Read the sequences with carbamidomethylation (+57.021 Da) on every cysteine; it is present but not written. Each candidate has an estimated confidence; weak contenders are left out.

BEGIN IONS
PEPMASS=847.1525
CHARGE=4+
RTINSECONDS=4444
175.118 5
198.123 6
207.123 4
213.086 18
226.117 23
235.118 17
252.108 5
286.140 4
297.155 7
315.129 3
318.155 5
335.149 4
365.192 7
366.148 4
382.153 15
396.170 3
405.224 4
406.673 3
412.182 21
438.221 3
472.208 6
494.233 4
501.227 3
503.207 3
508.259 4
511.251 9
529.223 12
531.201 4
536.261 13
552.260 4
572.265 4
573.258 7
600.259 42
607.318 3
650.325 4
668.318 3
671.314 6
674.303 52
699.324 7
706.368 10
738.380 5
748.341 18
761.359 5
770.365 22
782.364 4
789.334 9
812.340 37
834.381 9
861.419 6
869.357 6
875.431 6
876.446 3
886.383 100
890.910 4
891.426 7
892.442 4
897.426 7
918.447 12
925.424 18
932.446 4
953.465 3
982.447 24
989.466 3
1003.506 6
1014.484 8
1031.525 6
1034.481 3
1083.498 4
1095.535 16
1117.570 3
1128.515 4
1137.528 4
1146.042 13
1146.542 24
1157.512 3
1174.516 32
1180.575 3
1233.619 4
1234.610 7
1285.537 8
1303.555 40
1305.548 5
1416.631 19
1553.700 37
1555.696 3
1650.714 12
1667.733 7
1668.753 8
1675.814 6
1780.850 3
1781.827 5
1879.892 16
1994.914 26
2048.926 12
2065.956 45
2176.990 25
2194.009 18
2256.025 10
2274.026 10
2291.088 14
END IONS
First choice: AVPHM[Oxidation]FAPDIPQADVINHLECKPDTTHCR
Estimated confidence: secure, 99%
Also possible: -
Modifications: oxidation on M5
Precursor mass error: +0.2 ppm
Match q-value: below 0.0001
Source protein: Uncharacterized protein (g.25157, A0A1B6EMT4)
Precursor neutral mass: 3384.581 Da
Peaks accounted for:
- y(7), 886.38
- y(5), 674.30
- y(17), 2065.96
- int(PHM[Oxidation]FA), 600.26
- y(10), 1303.56
- y(12), 1553.70
- y(9), 1174.52
- y(16), 1994.91
- y(18)-NH3, 2176.99
- b(9), 982.45
- y(19) 2+ 13C, 1146.54
- int(PQ), 226.12
- b(7), 770.37
- int(PQAD), 412.18
- y(11), 1416.63
- int(PD), 213.09
- y(18), 2194.01
- int(PH), 235.12
- b(10), 1095.54
- y(15), 1879.89
- int(PHM[Oxidation]), 382.15
- y(19), 2291.09
- y(19) 2+, 1146.04
- y(17)-NH3, 2048.93
- b(9)-CH4SO, 918.45
- int(PHM[Oxidation]F), 529.22
- y(13)-NH3, 1650.71
- y(19)-NH3, 2274.03
- b(7)-CH4SO, 706.37
- y(6), 789.33
- y(13) 2+, 834.38
- int(PQADV), 511.25
- y(10)-H2O, 1285.54
- y(8), 1014.48
- y(4), 573.26
- int(PQA), 297.16
- b(6), 699.32
- int(INH), 365.19
- y(13), 1667.73
- b(10)-CH4SO, 1031.53
- y(7)-NH3, 869.36
- y(3), 472.21
- int(PQ-CO), 198.12
- y(1), 175.12
- int(NH), 252.11
- y(19)-NH3 2+, 1137.53
- b(5), 552.26
- int(ADV), 286.14
- y(2), 335.15
- int(PH-CO), 207.12
- int(M[Oxidation]FA), 366.15
- y(14) 2+, 890.91
- b(4), 405.22
- int(NHLE), 494.23
- int(HM[Oxidation]FA), 503.21
- int(QAD), 315.13
- y(16)-NH3 2+, 989.47
- y(14), 1780.85

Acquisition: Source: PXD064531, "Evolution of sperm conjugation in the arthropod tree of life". The sample: organism: Cuerna striata; material: spermatostyles (pooled from several males); extract: SDS-PAGE gel slice, in-gel tryptic digest; fraction: gel slice 4. The digestion used trypsin. MS instrument: Orbitrap Fusion Lumos.